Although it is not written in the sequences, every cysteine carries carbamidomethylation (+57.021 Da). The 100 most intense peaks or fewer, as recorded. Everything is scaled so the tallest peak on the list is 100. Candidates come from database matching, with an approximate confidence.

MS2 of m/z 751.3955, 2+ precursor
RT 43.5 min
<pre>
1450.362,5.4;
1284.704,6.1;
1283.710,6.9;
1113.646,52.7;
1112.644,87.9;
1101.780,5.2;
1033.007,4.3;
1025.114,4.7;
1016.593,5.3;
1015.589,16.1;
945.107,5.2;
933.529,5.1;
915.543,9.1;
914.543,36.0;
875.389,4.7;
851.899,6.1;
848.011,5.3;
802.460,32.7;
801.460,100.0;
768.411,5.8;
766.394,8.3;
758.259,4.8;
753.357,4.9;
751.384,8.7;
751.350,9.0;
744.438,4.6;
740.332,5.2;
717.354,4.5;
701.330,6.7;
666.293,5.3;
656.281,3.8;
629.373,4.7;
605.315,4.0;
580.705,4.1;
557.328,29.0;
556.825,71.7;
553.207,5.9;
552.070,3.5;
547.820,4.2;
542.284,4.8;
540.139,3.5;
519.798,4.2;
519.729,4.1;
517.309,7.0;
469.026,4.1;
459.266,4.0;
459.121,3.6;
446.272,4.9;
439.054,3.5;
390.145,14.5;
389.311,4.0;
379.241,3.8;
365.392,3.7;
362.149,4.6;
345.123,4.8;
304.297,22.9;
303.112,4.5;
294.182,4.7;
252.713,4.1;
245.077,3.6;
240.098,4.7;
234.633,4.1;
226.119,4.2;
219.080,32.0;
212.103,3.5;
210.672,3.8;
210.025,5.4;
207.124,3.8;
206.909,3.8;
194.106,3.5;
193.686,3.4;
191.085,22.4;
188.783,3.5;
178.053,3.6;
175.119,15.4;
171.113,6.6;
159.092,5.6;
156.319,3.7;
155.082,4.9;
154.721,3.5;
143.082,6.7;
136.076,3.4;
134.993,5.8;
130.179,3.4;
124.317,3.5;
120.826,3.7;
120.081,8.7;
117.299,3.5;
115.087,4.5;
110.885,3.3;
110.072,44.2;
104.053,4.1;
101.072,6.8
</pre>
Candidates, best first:
- SMGNPTLGNLASAIR 99%
Modified residues: none; Molecular formula: C62H108N20O21S; Precursor mass error: +3.1 ppm; Matched intensity: 61%; Source protein: Forkhead box protein P1 (FOXP1, Q9H334); Taxon: Homo sapiens; Observed mass: 1500.776 Da
Peak labels: 104.053 (imm M), 171.113 (internal LG), 175.119 (y1), 191.085 (a2), 212.103 (internal NP), 219.080 (b2), 303.112 (internal MGN), 362.149 (a4), 390.145 (b4), 446.272 (y4), 517.309 (y5), 547.820 (y11-H2O^2), 556.825 (y11^2), 557.328 (y11^2 isotope), 701.330 (b7), 744.438 (y7), 801.460 (y8), 802.460 (y8 isotope), 914.543 (y9), 915.543 (y9 isotope), 1015.589 (y10), 1016.593 (y10 isotope), 1112.644 (y11), 1113.646 (y11 isotope), 1283.710 (y13), 1284.704 (y13 isotope)

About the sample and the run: The sample was obtained from Homo sapiens. Recorded for this sample: strain: U2OS; material: cells; method: Q Exactive HF; fraction: F6. Peptides were fragmented with HCD.